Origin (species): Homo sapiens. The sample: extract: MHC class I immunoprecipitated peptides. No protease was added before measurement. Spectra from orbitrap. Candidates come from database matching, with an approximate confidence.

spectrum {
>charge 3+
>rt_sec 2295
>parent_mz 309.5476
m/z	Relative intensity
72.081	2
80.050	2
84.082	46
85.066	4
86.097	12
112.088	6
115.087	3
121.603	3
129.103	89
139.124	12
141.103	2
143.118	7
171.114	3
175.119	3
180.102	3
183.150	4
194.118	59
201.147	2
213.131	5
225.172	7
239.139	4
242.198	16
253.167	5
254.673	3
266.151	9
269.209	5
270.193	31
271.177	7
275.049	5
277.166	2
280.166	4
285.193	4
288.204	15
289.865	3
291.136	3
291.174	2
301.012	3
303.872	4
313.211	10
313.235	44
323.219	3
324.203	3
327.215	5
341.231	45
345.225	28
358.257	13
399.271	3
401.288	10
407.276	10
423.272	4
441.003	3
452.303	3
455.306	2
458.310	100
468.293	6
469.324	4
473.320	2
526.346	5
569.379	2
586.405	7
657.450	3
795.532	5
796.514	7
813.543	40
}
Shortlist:
1. RIAKGLRL	tentative
2. LRAKGLRL	tentative
The fragments do not clearly separate these candidates.
Measured neutral mass: 925.621 Da
Explained peaks for the first candidate: 288.204 y2; 401.288 y3; 201.147 y3²⁺; 458.310 y4; 586.405 y5; 270.193 b2; 341.231 b3; 469.324 b4; 526.346 b5; 795.532 b7; 271.177 y2-NH3; 569.379 y5-NH3; 285.193 y5-NH3²⁺; 253.167 b2-NH3; 323.219 b3-H2O; 324.203 b3-NH3; 452.303 b4-NH3; 254.673 b5-H2O²⁺; 242.198 a2; 313.235 a3; 303.872 precursor-NH3³⁺; 143.118 int(GL-CO); 171.114 int(GL); 327.215 int(GLR); 84.082 immonium K-NH3; 86.097 immonium L/I; 112.088 immonium R-NH3